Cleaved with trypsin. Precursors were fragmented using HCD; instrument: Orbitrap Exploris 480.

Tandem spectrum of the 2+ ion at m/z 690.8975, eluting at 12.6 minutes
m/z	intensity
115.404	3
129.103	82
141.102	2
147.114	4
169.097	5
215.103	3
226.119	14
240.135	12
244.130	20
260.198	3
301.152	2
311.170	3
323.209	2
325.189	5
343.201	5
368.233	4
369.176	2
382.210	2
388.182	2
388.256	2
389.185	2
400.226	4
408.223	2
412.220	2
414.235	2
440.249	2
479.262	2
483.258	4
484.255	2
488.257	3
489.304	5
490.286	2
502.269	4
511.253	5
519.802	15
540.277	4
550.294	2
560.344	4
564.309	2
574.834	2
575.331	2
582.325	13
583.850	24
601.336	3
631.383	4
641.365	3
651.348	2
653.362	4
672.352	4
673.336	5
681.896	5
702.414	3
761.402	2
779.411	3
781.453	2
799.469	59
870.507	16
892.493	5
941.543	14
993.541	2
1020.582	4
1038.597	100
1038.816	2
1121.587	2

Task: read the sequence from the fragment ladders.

Precursor: m/z 690.8975; charge: 2+; neutral mass: 1379.780 Da.

Beginning at water plus a proton (19.018), read the y ions from the C-terminus:
y1 147.114: +128.096 = K
y2 260.198: +113.084 = L/I
y3 388.256: +128.058 = Q
y4 489.304: +101.048 = T
y5 560.344: +71.040 = A
y6 631.383: +71.039 = A
y7 702.414: +71.031 = A
y8 799.469: +97.055 = P
y9 870.507: +71.038 = A
y10 941.543: +71.036 = A
y11 1038.597: +97.054 = P
Remainder from the last y ion to MH+: 342.19 = tentatively R + W, order unknown

b ladder, read from the N-terminal end, beginning with a proton (1.007):
b2 215.103: +214.096 = tentatively D + V, order unknown
b3 343.201: +128.098 = K
b4 440.249: +97.048 = P
b6 582.325: +142.076 = a gap consistent with A + A
b? 892.493: +310.168 = a gap of unknown composition
b? 993.541: +101.048 = T
b? 1121.587: +128.046 = Q
Step from the final b ion to the whole peptide (MH+ - H2O): 241.19 = tentatively K + L/I, order unknown

So far the sequence reads <214.096>KPAAPAAATQLK, with masses in place of the unread parts. Each L may be isoleucine.

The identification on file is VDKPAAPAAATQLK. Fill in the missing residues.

VD accounts for the 214.096 gap (calc. 214.095).
Total: 1379.777 Da calculated, 1379.780 Da from the precursor.

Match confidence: 99%
Ions assigned: 147.114 [y1]; 260.198 [y2]; 388.256 [y3]; 489.304 [y4]; 560.344 [y5]; 631.383 [y6]; 702.414 [y7]; 799.469 [y8]; 870.507 [y9]; 941.543 [y10]; 1038.597 [y11]; 519.802 [y11 2+]; 583.850 [y12 2+]; 641.365 [y13 2+]; 215.103 [b2]; 343.201 [b3]; 440.249 [b4]; 582.325 [b6]; 892.493 [b10]; 993.541 [b11]; 1121.587 [b12]; 129.103 [y1-H2O]; 781.453 [y8-H2O]; 1020.582 [y11-H2O]; 575.331 [y12-NH3 2+]; 325.189 [b3-H2O]; 564.309 [b6-H2O]; 681.896 [p-H2O 2+]; 141.102 [int. PA-CO]; 169.097 [int. PA]; 240.135 [int. PAA]; 244.130 [int. DK]; 301.152 [int. ATQ]; 311.170 [int. AAPA]; 368.233 [int. KPAA]; 408.223 [int. PAAPA]; 412.220 [int. DKPA]; 414.235 [int. ATQL]; 479.262 [int. PAAPAA]; 540.277 [int. PAAATQ]